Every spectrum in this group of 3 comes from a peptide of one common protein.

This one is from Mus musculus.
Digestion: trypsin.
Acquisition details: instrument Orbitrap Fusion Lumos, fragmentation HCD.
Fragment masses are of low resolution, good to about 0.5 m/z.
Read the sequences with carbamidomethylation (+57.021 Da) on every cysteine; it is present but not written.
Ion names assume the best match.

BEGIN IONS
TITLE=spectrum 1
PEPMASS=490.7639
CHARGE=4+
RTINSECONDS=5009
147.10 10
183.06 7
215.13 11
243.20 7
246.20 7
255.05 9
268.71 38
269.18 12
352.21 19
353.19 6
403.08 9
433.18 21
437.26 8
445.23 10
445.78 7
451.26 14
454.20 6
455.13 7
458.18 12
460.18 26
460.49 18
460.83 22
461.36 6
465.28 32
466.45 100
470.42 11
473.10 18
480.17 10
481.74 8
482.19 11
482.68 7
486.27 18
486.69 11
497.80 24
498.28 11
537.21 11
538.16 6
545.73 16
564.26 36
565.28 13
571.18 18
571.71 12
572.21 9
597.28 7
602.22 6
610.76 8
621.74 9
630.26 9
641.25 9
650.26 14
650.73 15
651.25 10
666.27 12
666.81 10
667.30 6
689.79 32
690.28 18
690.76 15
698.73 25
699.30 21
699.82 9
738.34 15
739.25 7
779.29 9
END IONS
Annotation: 215.13 b2, 352.21 b3, 353.19 b3 13C, 433.18 y3-NH3, 454.20 y7^2+, 465.28 b4, 466.45 y12^3+, 497.80 y8^2+, 537.21 y4, 564.26 b5, 565.28 b5 13C, 621.74 y10^2+, 650.26 y11^2+, 666.27 y5, 779.29 y6
Best match: ITHLVPGTFSQLESM[+15.9949]KR
Match confidence: 99%

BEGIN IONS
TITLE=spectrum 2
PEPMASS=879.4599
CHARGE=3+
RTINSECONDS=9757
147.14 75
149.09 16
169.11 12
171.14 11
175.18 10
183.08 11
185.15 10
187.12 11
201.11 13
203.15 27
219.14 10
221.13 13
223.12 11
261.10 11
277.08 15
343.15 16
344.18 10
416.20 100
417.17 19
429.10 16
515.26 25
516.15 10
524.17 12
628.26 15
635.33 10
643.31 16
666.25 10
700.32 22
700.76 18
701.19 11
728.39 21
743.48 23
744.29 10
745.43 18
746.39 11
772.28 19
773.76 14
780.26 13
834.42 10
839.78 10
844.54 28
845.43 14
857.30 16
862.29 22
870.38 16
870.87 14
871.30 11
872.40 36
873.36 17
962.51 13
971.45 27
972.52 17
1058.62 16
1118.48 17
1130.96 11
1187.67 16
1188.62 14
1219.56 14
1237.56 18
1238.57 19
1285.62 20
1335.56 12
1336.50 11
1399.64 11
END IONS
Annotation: 175.18 y1, 277.08 b2, 416.20 y4, 417.17 y4 13C, 515.26 y5, 516.15 y5 13C, 628.26 y6, 635.33 b6, 700.32 y13^2+, 743.48 y7, 744.29 y7 13C, 773.76 y14^2+, 834.42 a8, 862.29 b8, 872.40 y8, 873.36 y8 13C, 971.45 y9, 972.52 y9 13C, 1118.48 y10, 1219.56 b11-H2O, 1237.56 b11, 1285.62 y12-NH3, 1399.64 y13
Best match: LYGSTLNIDLFPALM[+15.9949]VEDLVPGSR
Match confidence: 99%

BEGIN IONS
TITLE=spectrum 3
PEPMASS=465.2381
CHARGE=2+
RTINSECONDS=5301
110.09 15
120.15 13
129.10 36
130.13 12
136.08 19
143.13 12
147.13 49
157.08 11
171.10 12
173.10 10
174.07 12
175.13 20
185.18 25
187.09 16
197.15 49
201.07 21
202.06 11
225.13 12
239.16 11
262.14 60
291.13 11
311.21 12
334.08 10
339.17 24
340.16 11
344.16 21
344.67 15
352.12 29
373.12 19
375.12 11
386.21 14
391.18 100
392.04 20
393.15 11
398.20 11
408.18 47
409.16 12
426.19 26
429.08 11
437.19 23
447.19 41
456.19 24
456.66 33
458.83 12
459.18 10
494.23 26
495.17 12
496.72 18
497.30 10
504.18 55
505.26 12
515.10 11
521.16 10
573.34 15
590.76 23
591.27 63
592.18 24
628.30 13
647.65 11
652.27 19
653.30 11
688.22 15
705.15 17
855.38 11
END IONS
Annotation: 157.08 y1-H2O, 175.13 y1, 197.15 a2, 225.13 b2, 262.14 y2, 311.21 a3, 339.17 b3, 391.18 y3, 392.04 y3 13C, 408.18 b4-H2O, 426.19 b4, 456.66 parent-H2O^2+, 504.18 y4, 505.26 y4 13C, 521.16 b5-H2O, 591.27 y5, 592.18 y5 13C
Best match: [-17.0265]-QINSLESR
Match confidence: 99%

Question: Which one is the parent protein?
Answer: Peroxidasin homolog (Pxdn, Q3UQ28).

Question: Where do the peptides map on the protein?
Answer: ITHLVPGTFSQLESMKR (167-183), LYGSTLNIDLFPALMVEDLVPGSR (1201-1224), QINSLESR (1398-1405).

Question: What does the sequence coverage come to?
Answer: 49 of 1475 residues; coverage 3%.